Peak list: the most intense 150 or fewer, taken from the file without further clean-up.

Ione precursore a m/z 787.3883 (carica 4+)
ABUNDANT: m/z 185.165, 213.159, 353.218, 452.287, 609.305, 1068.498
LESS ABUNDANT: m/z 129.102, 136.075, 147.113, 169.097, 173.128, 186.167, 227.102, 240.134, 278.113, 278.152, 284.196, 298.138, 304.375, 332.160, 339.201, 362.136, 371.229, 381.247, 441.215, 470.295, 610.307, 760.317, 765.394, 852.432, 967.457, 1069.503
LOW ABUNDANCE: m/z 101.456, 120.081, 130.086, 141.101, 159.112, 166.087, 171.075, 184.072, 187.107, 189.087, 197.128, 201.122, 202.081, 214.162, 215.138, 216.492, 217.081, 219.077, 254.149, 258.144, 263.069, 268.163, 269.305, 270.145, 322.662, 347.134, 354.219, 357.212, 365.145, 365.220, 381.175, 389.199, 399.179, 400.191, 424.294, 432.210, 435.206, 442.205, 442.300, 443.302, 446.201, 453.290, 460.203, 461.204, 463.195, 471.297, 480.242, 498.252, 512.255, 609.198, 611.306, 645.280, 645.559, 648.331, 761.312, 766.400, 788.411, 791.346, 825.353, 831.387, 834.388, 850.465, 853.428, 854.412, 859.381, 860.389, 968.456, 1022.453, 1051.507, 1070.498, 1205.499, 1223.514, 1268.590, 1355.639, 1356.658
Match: VIASVPESTVMDVYNSVSSITDSGVPAYMK
P(correct): 0.90
Other contenders: n/a
Modified residues: none
Molecular formula: C137H220N32O48S2
Precursor error: +1.3 ppm
Share of listed intensity explained: 78%
Bonds covered: 14 of 29
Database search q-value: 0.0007
Protein: Peridinin-chlorophyll a-binding protein (PCP, A0A2U8YM09)
Location: 148-177
Neutral mass: 3145.524 Da
Order not fixed by the main ion series: V1-I2, P6-V17, S18-I20, G24-V25
Peak annotations: 129.102 y1-H2O; 130.086 y1-NH3; 136.075 imm Y; 141.101 PA-CO internal; 147.113 y1; 159.112 SV-CO internal; 169.097 PA internal; 171.075 ST-H2O internal; 173.128 TV-CO internal; 184.072 NS-H2O internal; 185.165 a2; 186.167 a2 M+1; 187.107 SV internal; 189.087 ST internal; 197.128 VP internal; 201.122 TV internal; 202.081 NS internal; 213.159 b2; 214.162 b2 M+1; 215.138 IT internal; 217.081 ES internal; 227.102 PE internal; 240.134 ASV-H2O internal; 254.149 GVP internal; 258.144 ASV internal; 268.163 VPA internal; 278.113 YN internal; 278.152 y2; 284.196 b3; 332.160 TVM internal; 347.134 YNS-H2O internal; 353.218 b4-H2O; 354.219 b4-H2O M+1; 365.145 YNS internal; 371.229 b4; 389.199 SSIT internal; 441.215 y3; 442.300 a5; 443.302 a5 M+1; 452.287 b5-H2O; 453.290 b5-H2O M+1; 470.295 b5; 471.297 b5 M+1; 512.255 y4; 609.305 y5; 610.307 y5 M+1; 611.306 y5 M+2; 765.394 y7; 766.400 y7 M+1; 852.432 y8; 853.428 y8 M+1; 967.457 y9; 968.456 y9 M+1; 1068.498 y10; 1069.503 y10 M+1; 1070.498 y10 M+2; 1355.639 y13

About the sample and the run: The biological source of the sample is Prorocentrum donghaiense. Recorded for this sample: material: cells (field phytoplankton); setting: coastal sea, dinoflagellate bloom area; extract: tryptic peptides, high-pH reversed-phase fraction. Proteins were digested with trypsin. MS instrument: Q Exactive HF | fragmentation: HCD.